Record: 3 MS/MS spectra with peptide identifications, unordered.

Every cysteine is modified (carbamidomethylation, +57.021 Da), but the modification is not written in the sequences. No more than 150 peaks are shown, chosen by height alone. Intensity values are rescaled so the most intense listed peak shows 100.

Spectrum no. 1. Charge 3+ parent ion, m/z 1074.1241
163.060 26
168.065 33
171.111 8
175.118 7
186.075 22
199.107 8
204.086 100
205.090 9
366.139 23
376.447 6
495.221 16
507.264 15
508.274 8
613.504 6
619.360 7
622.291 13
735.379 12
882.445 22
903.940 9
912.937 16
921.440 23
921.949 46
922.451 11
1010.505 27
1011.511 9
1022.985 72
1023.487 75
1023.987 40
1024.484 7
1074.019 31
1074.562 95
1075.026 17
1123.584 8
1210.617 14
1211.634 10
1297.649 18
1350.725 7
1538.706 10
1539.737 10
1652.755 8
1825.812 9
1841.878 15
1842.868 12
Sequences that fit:
1. TPMTN(HexNAc2Hex6)SSIQFLDNAFR 0.90
Mods: an N-glycan of composition HexNAc2Hex6 on N5; Error: -0.9 ppm; Taxon: Homo sapiens; Neutral mass: 3219.350 Da
What each peak is:
175.118  y1+
507.264  y4+
622.291  y5+
735.379  y6+
882.445  y7+
1010.505  y8+
1123.584  y9+
1210.617  y10+
1297.649  y11+
199.107  b2+
171.111  a2+
168.065  HexNAc-2H2O
186.075  HexNAc-H2O
204.086  HexNAc
366.139  HexHexNAc
921.440  Y0++
1022.985  Y1++
1841.878  Y0+
205.090  HexNAc iso1
921.949  Y0++ iso1
922.451  Y0++ iso2
1011.511  y8+ iso1
1023.487  Y1++ iso1
1023.987  Y1++ iso2
1024.484  Y1++ iso3
1842.868  Y0+ iso1

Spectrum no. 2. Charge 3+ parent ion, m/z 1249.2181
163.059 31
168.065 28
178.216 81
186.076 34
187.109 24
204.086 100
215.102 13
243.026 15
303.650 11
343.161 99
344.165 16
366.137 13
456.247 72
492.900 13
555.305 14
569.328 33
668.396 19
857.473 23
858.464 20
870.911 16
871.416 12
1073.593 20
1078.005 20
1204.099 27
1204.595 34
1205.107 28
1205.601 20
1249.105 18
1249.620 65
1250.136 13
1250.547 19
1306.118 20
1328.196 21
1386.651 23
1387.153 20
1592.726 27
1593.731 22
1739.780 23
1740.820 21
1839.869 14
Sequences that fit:
1. DVQIIVFPEDGIHGFN(HexNAc2Hex7)FTR isolated at M+1 0.90
Mods: an N-glycan of composition HexNAc2Hex7 on N16; Taxon: Homo sapiens; Neutral mass: 3744.632 Da (M+1 peak)
What each peak is:
215.102  b2+
343.161  b3+
456.247  b4+
569.328  b5+
668.396  b6+
187.109  a2+
168.065  HexNAc-2H2O
186.076  HexNAc-H2O
204.086  HexNAc
366.137  HexHexNAc
1204.099  Y1++
1386.651  Y3++
344.165  b3+ iso1
1204.595  Y1++ iso1
1205.107  Y1++ iso2
1205.601  Y1++ iso3
1387.153  Y3++ iso1

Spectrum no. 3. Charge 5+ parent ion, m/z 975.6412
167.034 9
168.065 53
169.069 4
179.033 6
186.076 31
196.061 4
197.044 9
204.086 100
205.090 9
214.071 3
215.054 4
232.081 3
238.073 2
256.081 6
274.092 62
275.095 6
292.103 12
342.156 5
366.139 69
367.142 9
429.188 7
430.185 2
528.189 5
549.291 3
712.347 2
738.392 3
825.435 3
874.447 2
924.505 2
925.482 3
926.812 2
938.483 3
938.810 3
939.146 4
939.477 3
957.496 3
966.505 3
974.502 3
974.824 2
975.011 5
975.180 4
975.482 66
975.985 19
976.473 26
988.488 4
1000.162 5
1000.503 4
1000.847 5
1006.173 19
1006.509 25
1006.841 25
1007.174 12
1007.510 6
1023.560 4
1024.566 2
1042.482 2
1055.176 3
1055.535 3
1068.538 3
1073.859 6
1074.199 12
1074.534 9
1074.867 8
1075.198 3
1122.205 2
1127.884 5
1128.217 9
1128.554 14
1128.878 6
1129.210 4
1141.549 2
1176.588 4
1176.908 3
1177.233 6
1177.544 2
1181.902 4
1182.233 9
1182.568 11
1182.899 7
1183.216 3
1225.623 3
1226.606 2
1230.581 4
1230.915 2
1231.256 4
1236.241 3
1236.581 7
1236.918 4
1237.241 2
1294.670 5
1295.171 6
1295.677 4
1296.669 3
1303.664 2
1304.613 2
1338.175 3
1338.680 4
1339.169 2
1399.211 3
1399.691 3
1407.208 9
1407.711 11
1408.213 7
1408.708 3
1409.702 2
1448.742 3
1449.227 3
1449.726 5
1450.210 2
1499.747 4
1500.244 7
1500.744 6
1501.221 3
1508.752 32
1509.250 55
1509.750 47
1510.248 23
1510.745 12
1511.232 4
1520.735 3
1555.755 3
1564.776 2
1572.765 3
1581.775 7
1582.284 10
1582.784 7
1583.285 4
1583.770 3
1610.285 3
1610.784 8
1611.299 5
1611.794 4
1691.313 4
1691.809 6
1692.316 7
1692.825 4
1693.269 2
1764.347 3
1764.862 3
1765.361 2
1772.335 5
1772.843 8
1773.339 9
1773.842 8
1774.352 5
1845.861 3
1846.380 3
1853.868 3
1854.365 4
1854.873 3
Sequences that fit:
1. FGHSPLVN(HexNAc4Hex5Fuc1NeuAc1)LTGGLSHASDVVLYHQHK isolated at M+1 0.90
Mods: an N-glycan of composition HexNAc4Hex5Fuc1NeuAc1 on N8; Taxon: Homo sapiens; Neutral mass: 4873.170 Da (M+1 peak)
What each peak is:
549.291  y4+
712.347  y5+
825.435  y6+
924.505  y7+
1023.560  y8+
1225.623  y10+
1520.735  y13+
874.447  y16++
342.156  b3+
429.188  b4+
738.392  b7+
1499.747  b15-H2O+
168.065  HexNAc-2H2O
186.076  HexNAc-H2O
204.086  HexNAc
274.092  NeuAc-H2O
292.103  NeuAc
366.139  HexHexNAc
528.189  Hex2HexNAc
1006.173  Y1+++
1073.859  Y2+++
1127.884  Y3+++
1181.902  Y4+++
1407.208  Y0++
1508.752  Y1++
1581.775  Y1+Fuc++
1610.285  Y2++
1691.313  Y3++
1772.335  Y4++
169.069  HexNAc-2H2O iso1
205.090  HexNAc iso1
275.095  NeuAc-H2O iso1
367.142  HexHexNAc iso1
1006.509  Y1+++ iso1
1006.841  Y1+++ iso2
1007.174  Y1+++ iso3
1024.566  y8+ iso1
1074.199  Y2+++ iso1
1074.534  Y2+++ iso2
1074.867  Y2+++ iso3
1128.217  Y3+++ iso1
1128.554  Y3+++ iso2
1182.233  Y4+++ iso1
1182.568  Y4+++ iso2
1182.899  Y4+++ iso3
1407.711  Y0++ iso1
1408.213  Y0++ iso2
1408.708  Y0++ iso3
1500.744  b15-H2O+ iso1
1509.250  Y1++ iso1
1509.750  Y1++ iso2
1510.248  Y1++ iso3
1582.284  Y1+Fuc++ iso1
1582.784  Y1+Fuc++ iso2
1583.285  Y1+Fuc++ iso3
1610.784  Y2++ iso1
1691.809  Y3++ iso1
1692.316  Y3++ iso2
1692.825  Y3++ iso3
1772.843  Y4++ iso1
1773.339  Y4++ iso2
1773.842  Y4++ iso3

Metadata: Sample: Homo sapiens. Recorded for this sample: material: retinal pigment epithelium, organelle-enriched fraction; clinical group: no AMD (Minnesota Grading System stage 1). The digestion used trypsin. For these measurements the instrument was Orbitrap Fusion Lumos.